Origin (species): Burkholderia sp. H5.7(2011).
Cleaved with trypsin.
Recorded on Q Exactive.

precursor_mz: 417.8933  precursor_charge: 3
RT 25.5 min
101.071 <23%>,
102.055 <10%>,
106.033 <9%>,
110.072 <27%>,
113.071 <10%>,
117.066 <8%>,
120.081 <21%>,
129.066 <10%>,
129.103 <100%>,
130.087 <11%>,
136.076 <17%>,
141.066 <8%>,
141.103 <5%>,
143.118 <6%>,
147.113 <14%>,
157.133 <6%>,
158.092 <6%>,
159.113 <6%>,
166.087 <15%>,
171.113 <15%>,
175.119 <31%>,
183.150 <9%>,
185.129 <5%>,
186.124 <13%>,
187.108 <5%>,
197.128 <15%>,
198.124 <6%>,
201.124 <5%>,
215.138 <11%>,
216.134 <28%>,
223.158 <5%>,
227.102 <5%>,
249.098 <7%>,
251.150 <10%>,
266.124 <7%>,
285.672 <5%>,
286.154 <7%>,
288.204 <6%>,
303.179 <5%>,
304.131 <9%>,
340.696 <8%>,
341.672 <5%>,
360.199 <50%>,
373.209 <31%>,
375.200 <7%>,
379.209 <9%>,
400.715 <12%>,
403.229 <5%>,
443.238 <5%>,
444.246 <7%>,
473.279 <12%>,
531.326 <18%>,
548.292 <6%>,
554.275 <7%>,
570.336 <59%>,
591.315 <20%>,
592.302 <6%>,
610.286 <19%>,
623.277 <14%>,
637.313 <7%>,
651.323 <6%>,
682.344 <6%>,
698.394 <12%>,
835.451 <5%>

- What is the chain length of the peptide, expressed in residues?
  Peptide length = 11 residues.

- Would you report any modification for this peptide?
  Yes; carbamidomethylation on the N-terminus and oxidation on M2.

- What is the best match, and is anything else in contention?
  * (+57.02)-VM(+15.99)IHQPLGGAR, 0.85

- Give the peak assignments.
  [(101.07, "immonium Q"), (110.07, "immonium H"), (129.07, "internal GA"), (129.10, "a1"), (143.12, "internal LG-CO"), (158.09, "y1-NH3"), (171.11, "internal LG"), (175.12, "y1"), (223.16, "internal IH-CO"), (251.15, "internal IH"), (266.12, "internal HQ"), (285.67, "y6++"), (286.15, "y3-NH3"), (303.18, "y3"), (304.13, "b2"), (341.67, "b5++"), (360.20, "y4"), (379.21, "internal IHQ"), (473.28, "y5"), (548.29, "y10++"), (554.28, "b4"), (570.34, "y6"), (698.39, "y7"), (835.45, "y8")]

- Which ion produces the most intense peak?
  Identity of m/z 129.103: a1 - the first residue (V), charge 1+, minus CO.

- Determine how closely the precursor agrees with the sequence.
  Calculated m/z: 417.8924; error: +2.1 ppm.

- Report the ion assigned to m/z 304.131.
  The peak at m/z 304.131 comes from b2, that is, the first 2 residues (VM), charge 1+.

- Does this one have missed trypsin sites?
  Zero.